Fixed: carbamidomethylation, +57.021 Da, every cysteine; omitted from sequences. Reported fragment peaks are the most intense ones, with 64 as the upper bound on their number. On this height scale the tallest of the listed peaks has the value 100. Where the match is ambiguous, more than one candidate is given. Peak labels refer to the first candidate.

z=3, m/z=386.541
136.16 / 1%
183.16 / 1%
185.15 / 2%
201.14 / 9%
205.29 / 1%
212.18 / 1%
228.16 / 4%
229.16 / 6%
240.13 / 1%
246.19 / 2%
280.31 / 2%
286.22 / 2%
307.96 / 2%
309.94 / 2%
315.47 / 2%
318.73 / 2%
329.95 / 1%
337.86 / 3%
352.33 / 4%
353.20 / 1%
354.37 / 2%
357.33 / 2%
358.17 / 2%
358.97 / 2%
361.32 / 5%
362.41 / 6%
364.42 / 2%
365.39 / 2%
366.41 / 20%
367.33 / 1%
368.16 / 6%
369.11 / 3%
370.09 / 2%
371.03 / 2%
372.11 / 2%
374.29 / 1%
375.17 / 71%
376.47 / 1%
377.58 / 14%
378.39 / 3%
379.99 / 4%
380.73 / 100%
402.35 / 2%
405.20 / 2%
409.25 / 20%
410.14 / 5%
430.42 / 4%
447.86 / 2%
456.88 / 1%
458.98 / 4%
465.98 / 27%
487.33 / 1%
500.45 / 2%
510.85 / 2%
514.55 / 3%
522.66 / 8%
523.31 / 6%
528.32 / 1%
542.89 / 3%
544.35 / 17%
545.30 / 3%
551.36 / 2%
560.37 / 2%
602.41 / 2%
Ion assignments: y2 +AR (246.19), y5^2 +RAY (318.73), y2-18 (228.16), y2-17 (229.16), b7-18^2 or y6-18^2 (366.41), b7^2 or y6^2 (375.17), y3 or b4 (409.25), prec-18^3 (380.73)
Peptide matches:
#1 SPSHLRAYAR - 30%
Measured neutral mass: 1156.601 Da

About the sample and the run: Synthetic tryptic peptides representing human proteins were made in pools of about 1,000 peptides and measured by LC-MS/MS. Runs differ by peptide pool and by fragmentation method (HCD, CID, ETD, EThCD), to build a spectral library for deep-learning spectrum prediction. The sample: run type: standard; material: synthetic tryptic peptide pool. Fragment spectra were generated by CID and measured on Orbitrap Fusion ETD. Fragment m/z values are accurate only to about 0.5. No biological sample was used; the peptides were synthesised.